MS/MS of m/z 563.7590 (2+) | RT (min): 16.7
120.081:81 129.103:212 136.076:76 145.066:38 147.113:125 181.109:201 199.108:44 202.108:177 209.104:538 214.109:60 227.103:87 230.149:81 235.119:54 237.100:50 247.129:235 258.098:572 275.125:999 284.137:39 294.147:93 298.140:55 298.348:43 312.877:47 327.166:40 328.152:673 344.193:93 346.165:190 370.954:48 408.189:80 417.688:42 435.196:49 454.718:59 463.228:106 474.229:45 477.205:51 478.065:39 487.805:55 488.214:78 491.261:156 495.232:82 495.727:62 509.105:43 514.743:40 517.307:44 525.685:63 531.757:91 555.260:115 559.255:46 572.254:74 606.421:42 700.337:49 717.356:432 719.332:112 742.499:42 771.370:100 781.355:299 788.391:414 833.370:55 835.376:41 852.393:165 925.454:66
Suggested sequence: HHAPEFNM[+15.9949]K
Chance of being right: 0.99
Not ruled out: none in contention
PTMs: oxidation on M8
Chemical formula: C49H71N15O14S
Observed mass: 1125.503 Da
Peptide ends: one end was not made by the enzyme
Explained peaks: y1 (147.113), y2 (294.147), y3 (408.189), y4 (555.260), y6 (781.355), y7 (852.393), y8 2+ (495.232), b2 (275.125), b3 (346.165), b5 (572.254), b6 (719.332), b7 (833.370), y1-H2O (129.103), y2-CH4SO (230.149), y3-CH4SO (344.193), y4-CH4SO (491.261), y6-CH4SO (717.356), y7-CH4SO (788.391), y7-NH3 (835.376), y7-H2O 2+ (417.688), y8-CH4SO (925.454), y8-CH4SO 2+ (463.228), b3-H2O (328.152), a2 (247.129), precursor-CH4SO 2+ (531.757), int HA-CO (181.109), int PE-CO (199.108), int HA (209.104), int PE (227.103), int APE (298.140), int HAPE (435.196), int PEFN (488.214), imm. F (120.081)

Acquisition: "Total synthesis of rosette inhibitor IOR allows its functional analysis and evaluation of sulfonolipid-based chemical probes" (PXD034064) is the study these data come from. The sample was digested using trypsin.